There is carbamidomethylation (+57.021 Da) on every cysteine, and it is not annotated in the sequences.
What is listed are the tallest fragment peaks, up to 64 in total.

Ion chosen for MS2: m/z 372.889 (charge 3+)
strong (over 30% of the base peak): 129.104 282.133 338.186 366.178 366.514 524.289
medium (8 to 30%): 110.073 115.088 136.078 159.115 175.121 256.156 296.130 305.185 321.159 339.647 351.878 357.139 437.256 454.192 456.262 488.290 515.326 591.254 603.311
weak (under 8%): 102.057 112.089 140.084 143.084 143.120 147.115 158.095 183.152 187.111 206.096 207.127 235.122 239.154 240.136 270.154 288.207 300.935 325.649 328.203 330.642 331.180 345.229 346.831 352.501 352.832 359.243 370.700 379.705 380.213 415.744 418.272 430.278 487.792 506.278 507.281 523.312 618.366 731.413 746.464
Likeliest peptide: AADIKDVTKR (confidence 90%)
Modified residues: none | Monoisotopic mass: 1115.6299 Da | Intensity explained: 9% | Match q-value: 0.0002 | Observed mass: 1115.645 Da | Order not fixed by the main ion series: D6-K9
Assignments: 175.121 -> y1+ | 618.366 -> y5+ | 746.464 -> y6+ | 430.278 -> y7++ | 487.792 -> y8++ | 523.312 -> y9++ | 143.084 -> b2+ | 158.095 -> y1-NH3+ | 115.088 -> a2+ | 112.089 -> imm. R-NH3
Another precursor seems to contribute: LREGM(ox)PIGTK (3+), giving 147.115 -> y1+ | 305.185 -> y3+ | 418.272 -> y4+ | 456.262 -> b4+ | 515.326 -> y5+

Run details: Proteolytic enzyme: trypsin. Measured on Q Exactive HF-X (HCD).